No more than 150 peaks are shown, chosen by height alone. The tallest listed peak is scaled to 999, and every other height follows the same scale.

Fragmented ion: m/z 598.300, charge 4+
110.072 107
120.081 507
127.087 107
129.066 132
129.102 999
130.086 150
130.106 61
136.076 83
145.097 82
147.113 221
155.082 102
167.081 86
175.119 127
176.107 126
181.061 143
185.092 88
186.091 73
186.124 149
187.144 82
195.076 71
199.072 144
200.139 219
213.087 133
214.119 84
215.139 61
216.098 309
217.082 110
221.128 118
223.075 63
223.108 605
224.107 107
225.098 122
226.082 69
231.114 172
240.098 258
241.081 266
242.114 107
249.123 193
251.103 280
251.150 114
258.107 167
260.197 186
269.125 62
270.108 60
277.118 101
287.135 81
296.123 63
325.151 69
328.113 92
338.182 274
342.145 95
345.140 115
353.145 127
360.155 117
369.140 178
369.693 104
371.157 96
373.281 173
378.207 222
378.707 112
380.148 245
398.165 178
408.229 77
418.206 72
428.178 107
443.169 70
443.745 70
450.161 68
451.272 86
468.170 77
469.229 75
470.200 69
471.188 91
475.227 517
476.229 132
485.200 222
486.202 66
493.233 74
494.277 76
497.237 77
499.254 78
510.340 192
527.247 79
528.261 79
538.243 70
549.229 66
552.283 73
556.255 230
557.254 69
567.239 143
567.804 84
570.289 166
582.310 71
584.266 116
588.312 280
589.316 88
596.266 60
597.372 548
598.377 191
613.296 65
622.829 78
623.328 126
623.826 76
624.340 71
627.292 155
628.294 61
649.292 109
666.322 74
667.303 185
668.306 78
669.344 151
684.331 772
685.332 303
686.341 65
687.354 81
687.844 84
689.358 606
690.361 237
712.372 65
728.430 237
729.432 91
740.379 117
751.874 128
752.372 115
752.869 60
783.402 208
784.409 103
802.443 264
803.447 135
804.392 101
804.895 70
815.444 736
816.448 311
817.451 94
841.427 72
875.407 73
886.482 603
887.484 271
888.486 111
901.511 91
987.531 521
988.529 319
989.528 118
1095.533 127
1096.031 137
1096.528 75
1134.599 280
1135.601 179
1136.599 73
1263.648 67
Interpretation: AKGPSENVSQEQFTASMSHLLK selected as M+1 [moderate]
Measured neutral mass: 2389.171 Da (M+1 peak)
Fragment matches:
| m/z | ion |
|---|---|
| 110.072 | immonium H |
| 120.081 | b3-18(2+) |
| 129.102 | y1-18 |
| 130.086 | y1-17 |
| 130.106 | y1-18 iso1 |
| 147.113 | y1 |
| 187.144 | y3(2+) |
| 200.139 | b2 |
| 221.128 | b5(2+) |
| 242.114 | int. GPS |
| 260.197 | y2 |
| 338.182 | int. SHL |
| 345.140 | int. SQE |
| 371.157 | int. GPSE |
| 373.281 | y3 |
| 408.229 | y7(2+) |
| 428.178 | int. PSEN |
| 443.169 | int. SMSH |
| 443.745 | y8(2+) |
| 510.340 | y4 |
| 527.247 | int. PSENV |
| 552.283 | b6-18 |
| 567.804 | y10(2+) |
| 570.289 | b6 |
| 622.829 | y11-18(2+) |
| 623.328 | y11-18(2+) iso1 |
| 623.826 | y11-18(2+) iso2 |
| 666.322 | b7-18 |
| 667.303 | b7-17 |
| 668.306 | b7-17 iso1 |
| 684.331 | b7 |
| 685.332 | b7 iso1 |
| 686.341 | b7 iso2 |
| 687.354 | y12-18(2+) |
| 687.844 | y12-17(2+) |
| 751.874 | y13-17(2+) |
| 752.372 | y13-17(2+) iso1 |
| 752.869 | y13-17(2+) iso2 |
| 783.402 | b8 |
| 784.409 | b8 iso1 |
| 815.444 | y7 |
| 816.448 | y7 iso1 |
| 817.451 | y7 iso2 |
| 886.482 | y8 |
| 887.484 | y8 iso1 |
| 888.486 | y8 iso2 |
| 987.531 | y9 |
| 988.529 | y9 iso1 |
| 989.528 | y9 iso2 |
| 1095.533 | y20(2+) |
| 1096.031 | y20(2+) iso1 |
| 1096.528 | y20(2+) iso2 |
| 1134.599 | y10 |
| 1135.601 | y10 iso1 |
| 1136.599 | y10 iso2 |

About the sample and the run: Sample organism: Homo sapiens. Peptides were generated by digestion with trypsin. Note that fragmentation was by HCD.